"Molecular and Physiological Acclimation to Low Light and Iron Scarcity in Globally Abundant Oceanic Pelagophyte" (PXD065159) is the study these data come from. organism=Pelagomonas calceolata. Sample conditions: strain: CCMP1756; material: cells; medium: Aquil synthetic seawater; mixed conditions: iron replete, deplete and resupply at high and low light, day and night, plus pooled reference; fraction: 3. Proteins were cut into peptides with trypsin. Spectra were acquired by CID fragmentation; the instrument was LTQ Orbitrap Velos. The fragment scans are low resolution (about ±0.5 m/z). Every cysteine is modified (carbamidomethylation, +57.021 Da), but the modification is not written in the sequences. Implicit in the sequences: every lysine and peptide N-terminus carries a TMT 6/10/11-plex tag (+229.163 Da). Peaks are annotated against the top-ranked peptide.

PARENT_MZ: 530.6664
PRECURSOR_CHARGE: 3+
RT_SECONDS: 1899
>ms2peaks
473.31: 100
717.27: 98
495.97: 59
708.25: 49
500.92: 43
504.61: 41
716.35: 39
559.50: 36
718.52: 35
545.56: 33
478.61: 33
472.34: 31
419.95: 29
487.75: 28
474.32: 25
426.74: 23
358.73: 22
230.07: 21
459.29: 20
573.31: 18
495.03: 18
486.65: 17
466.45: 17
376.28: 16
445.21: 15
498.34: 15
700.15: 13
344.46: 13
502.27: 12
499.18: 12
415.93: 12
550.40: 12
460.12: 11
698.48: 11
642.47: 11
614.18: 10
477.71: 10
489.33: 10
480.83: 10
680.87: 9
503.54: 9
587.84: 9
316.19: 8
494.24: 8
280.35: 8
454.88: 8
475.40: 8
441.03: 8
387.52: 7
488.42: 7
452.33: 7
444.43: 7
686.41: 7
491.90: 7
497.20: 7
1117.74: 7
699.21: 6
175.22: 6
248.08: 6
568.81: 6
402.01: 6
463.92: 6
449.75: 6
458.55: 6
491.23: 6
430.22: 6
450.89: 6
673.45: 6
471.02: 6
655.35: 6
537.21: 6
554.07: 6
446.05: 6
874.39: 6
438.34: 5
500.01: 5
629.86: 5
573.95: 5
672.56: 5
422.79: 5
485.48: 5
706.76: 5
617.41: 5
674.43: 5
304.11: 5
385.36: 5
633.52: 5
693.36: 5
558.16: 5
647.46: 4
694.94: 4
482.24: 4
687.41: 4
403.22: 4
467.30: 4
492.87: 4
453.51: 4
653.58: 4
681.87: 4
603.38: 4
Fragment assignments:
376.28 y(1) +K
473.31 y(2) +P
673.45 y(4) +TV
874.39 y(7) +GGS
502.27 y(8)(2+) +E
716.35 b(2) +KE
358.73 b(2)(2+)
415.93 b(4)(2+) +GG
459.29 b(5)(2+) +S
1117.74 b(7) +TV
698.48 b(2)-H2O
500.92 b(6)-H2O(2+)
550.40 b(7)-H2O(2+)
559.50 b(7)(2+) or a(1)
474.32 y(2) M+1
Hits:
1. KEGGSTVPK, probability 98%
Modifications: only the fixed ones; Elemental formula: C62[13C]12H127N14[15N]3O20; Error: +1.1 ppm; Intensity explained: 26%; Cleavages seen: 6 of 8; Protein: PWWP domain-containing protein (PECAL_2P14730, A0A8J2WU54); Position in protein: 266-274; Taxon: Pelagomonas calceolata; Precursor neutral mass: 1588.977 Da; Order not shown by the fragments: T6-V7